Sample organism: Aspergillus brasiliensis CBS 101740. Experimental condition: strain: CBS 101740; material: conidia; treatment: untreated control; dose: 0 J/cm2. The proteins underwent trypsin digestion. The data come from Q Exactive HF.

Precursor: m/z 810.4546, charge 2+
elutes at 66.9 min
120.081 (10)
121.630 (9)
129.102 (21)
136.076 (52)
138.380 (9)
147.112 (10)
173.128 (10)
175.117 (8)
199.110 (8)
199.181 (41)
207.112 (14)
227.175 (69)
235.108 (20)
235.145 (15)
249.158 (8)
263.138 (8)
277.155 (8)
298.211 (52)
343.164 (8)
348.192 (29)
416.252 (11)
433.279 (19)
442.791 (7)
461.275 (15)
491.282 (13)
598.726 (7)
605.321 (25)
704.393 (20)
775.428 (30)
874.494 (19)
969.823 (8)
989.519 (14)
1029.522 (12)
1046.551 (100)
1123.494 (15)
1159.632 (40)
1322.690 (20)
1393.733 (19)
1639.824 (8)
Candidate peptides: {"LLAYLGDVAVNGSSIK": 0.99}
Elemental formula: C73H122N18O23
Calculated monoisotopic mass: 1618.8930 Da
Bond coverage: 11 of 15
From protein: Pyruvate carboxylase (ASPBRDRAFT_127560, A0A1L9UI34)
Position in protein: 506-521
Protein's organism: Aspergillus brasiliensis
What each peak is:
120.081 (10) n/a
121.630 (9) n/a
129.102 (21) y(1)-18
136.076 (52) immonium Y
138.380 (9) n/a
147.112 (10) y(1)
173.128 (10) n/a
175.117 (8) n/a
199.110 (8) n/a
199.181 (41) a(2)
207.112 (14) int. AY-28
227.175 (69) b(2)
235.108 (20) int. AY
235.145 (15) n/a
249.158 (8) int. YL-28
263.138 (8) n/a
277.155 (8) int. YL
298.211 (52) b(3)
343.164 (8) n/a
348.192 (29) int. LAY
416.252 (11) y(4)-18
433.279 (19) a(4)
442.791 (7) n/a
461.275 (15) b(4)
491.282 (13) y(5)
598.726 (7) n/a
605.321 (25) y(6)
704.393 (20) y(7)
775.428 (30) y(8)
874.494 (19) y(9)
969.823 (8) n/a
989.519 (14) y(10)
1029.522 (12) y(11)-17
1046.551 (100) y(11)
1123.494 (15) n/a
1159.632 (40) y(12)
1322.690 (20) y(13)
1393.733 (19) y(14)
1639.824 (8) n/a